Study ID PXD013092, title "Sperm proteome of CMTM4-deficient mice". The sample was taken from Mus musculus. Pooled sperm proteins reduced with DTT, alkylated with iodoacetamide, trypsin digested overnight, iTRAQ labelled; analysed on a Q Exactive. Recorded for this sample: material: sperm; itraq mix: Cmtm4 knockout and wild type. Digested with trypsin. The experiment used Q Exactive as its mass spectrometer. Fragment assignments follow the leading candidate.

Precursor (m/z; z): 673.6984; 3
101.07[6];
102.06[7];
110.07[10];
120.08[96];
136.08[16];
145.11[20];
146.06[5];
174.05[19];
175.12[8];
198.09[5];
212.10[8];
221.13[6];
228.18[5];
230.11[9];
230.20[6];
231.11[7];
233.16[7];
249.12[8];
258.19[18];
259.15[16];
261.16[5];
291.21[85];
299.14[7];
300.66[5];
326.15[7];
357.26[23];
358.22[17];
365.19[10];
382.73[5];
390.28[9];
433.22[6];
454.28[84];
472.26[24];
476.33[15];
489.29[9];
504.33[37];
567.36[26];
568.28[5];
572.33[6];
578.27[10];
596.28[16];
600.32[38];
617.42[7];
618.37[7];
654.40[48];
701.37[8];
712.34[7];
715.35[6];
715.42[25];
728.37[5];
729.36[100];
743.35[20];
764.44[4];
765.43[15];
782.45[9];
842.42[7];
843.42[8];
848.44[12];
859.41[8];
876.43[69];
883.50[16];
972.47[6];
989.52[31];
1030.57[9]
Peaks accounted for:
291.21: y1 +K[iTRAQ4plex]
454.28: y2 +Y
567.36: y3 +L
654.40: y4 +S
782.45: y5 +Q
883.50: y6 +T
1030.57: y7 +F
572.33: y8^2 +L
259.15: b1 +[iTRAQ4plex]-N
358.22: b2 +V
472.26: b3 +N
600.32: b4 +Q
729.36: b5 +E
876.43: b6 +F
989.52: b7 +L
764.44: y5-H2O
765.43: y5-NH3
382.73: y5-H2O^2
712.34: b5-NH3
859.41: b6-NH3
701.37: a5
848.44: a6
212.10: TQ-H2O internal
221.13: FT-CO internal
230.11: TQ internal
231.11: FT-H2O internal
233.16: FL-CO internal
249.12: FT internal
261.16: FL internal
101.07: immonium Q
102.06: immonium E
120.08: immonium F
136.08: immonium Y
145.11: intact tag
Potential peptides:
1. [iTRAQ4plex]-NVNQEFLFTQSLYK[iTRAQ4plex] (very high, 99%)
Chemical formula: C88[13C]6H143N21[15N]2O26
Calculated mass: 2018.0717 Da
Cleavages seen: 13 of 13
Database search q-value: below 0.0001
Taxon: Mus musculus
Order not shown by the fragments: none